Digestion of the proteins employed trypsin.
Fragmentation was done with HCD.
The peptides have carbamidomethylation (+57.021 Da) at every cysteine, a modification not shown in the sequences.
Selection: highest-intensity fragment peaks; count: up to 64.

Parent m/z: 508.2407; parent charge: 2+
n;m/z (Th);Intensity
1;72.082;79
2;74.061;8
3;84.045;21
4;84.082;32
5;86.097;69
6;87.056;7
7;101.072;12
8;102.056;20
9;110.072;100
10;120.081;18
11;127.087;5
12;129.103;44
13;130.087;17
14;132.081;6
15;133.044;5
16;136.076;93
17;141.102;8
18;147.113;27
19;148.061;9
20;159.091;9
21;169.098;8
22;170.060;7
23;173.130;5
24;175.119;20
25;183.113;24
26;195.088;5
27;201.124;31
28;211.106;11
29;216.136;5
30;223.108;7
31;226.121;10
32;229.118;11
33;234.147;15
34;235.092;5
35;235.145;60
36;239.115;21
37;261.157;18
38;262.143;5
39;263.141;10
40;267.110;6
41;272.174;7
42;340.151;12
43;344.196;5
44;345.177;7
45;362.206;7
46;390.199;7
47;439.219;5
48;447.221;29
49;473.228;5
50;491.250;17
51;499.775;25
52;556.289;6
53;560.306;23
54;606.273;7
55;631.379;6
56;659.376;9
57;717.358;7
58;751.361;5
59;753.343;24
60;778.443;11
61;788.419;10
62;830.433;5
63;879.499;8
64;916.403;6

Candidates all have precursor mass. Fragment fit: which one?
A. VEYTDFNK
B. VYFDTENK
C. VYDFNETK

The answer is VYFDTENK, option B.

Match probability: 99%
What each peak is: 72.082 is immonium V | 74.061 is immonium T | 84.045 is immonium E-H2O | 84.082 is immonium K-NH3 | 87.056 is immonium N | 102.056 is immonium E | 120.081 is immonium F | 129.103 is y1-H2O | 130.087 is y1-NH3 | 136.076 is immonium Y | 147.113 is y1 | 235.145 is a2 | 261.157 is y2 | 263.141 is b2 | 390.199 is y3 | 491.250 is y4 | 606.273 is y5 | 753.343 is y6 | 916.403 is y7
Probable second peptide in the scan: EVEVIGGADK, charge 2, m/z 508.76; its peaks: 229.118 is b2 | 262.143 is y2 | 447.221 is y5 | 560.306 is y6 | 659.376 is y7 | 788.419 is y8